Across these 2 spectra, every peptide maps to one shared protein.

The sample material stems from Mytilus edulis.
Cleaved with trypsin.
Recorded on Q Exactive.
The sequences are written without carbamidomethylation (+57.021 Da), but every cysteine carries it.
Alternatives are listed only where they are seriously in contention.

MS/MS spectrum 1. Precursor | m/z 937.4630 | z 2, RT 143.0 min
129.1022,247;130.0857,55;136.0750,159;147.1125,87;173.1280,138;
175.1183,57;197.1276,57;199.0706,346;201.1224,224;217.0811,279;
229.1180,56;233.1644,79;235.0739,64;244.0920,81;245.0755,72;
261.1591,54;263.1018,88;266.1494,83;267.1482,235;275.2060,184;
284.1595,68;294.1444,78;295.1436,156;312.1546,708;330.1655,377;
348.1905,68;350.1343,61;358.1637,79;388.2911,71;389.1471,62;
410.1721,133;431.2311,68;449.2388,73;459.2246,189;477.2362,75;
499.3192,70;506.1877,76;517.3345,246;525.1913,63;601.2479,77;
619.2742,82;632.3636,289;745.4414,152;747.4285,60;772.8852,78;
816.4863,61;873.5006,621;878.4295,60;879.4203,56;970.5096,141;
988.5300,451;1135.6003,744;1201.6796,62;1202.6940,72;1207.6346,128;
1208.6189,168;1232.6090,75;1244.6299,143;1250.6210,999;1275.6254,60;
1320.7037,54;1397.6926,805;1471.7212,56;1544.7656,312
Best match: ESLFFDFDGAIDELKK
Confidence in the match: 99%
Alternative assignments: -
Peak identities: 129.1022 (y1-H2O); 130.0857 (y1-NH3); 147.1125 (y1); 173.1280 (SL-CO internal); 199.0706 (b2-H2O); 201.1224 (SL internal); 217.0811 (b2); 229.1180 (ID internal); 233.1644 (LF-CO internal); 244.0920 (DGA internal); 245.0755 (DE internal); 261.1591 (LF internal); 263.1018 (FD internal); 267.1482 (FF-CO internal); 275.2060 (y2); 295.1436 (FF internal); 312.1546 (b3-H2O); 330.1655 (b3); 348.1905 (SLF internal); 388.2911 (y3); 410.1721 (FFD internal); 449.2388 (a4); 459.2246 (b4-H2O); 477.2362 (b4); 499.3192 (y4-H2O); 517.3345 (y4); 632.3636 (y5); 745.4414 (y6); 772.8852 (y13++); 816.4863 (y7); 873.5006 (y8); 970.5096 (y9-H2O); 988.5300 (y9); 1135.6003 (y10); 1232.6090 (y11-H2O); 1250.6210 (y11); 1397.6926 (y12); 1544.7656 (y13)

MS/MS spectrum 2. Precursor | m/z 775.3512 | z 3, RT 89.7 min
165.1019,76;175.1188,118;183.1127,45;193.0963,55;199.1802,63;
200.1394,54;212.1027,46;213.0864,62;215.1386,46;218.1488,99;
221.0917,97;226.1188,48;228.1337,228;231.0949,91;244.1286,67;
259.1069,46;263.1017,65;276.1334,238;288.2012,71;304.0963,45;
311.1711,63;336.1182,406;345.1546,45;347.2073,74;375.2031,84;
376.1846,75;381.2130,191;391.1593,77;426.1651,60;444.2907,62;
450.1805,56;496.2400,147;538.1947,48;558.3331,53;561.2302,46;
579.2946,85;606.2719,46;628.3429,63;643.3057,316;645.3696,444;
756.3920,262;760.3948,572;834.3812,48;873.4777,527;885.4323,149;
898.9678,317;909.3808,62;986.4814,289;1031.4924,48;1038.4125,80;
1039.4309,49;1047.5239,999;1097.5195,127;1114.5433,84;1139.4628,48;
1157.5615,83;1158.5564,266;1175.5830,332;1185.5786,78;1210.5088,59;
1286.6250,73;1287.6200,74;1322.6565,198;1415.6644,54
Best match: YGDMADKQETAQTEIFDYAK
Confidence in the match: 99%
Alternative assignments: -
Peak identities: 193.0963 (a2); 200.1394 (y2-H2O); 218.1488 (y2); 221.0917 (b2); 304.0963 (GDM internal); 336.1182 (b3); 376.1846 (IFD internal); 381.2130 (y3); 391.1593 (b7++); 426.1651 (FDY internal); 496.2400 (y4); 538.1947 (b5); 561.2302 (b10-H2O++); 643.3057 (y5); 756.3920 (y6); 885.4323 (y7); 909.3808 (b8); 986.4814 (y8); 1038.4125 (b9); 1097.5195 (y9-NH3); 1114.5433 (y9); 1139.4628 (b10); 1185.5786 (y10); 1210.5088 (b11); 1286.6250 (y11); 1287.6200 (y11 isotope); 1415.6644 (y12)

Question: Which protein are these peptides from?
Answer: VWFA domain-containing protein (MEDL_41568, A0A8S3T3Z8).

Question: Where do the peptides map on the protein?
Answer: YGDMADKQETAQTEIFDYAK (589-608), ESLFFDFDGAIDELKK (695-710).

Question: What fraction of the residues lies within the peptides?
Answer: Coverage 5% (36/717 residues).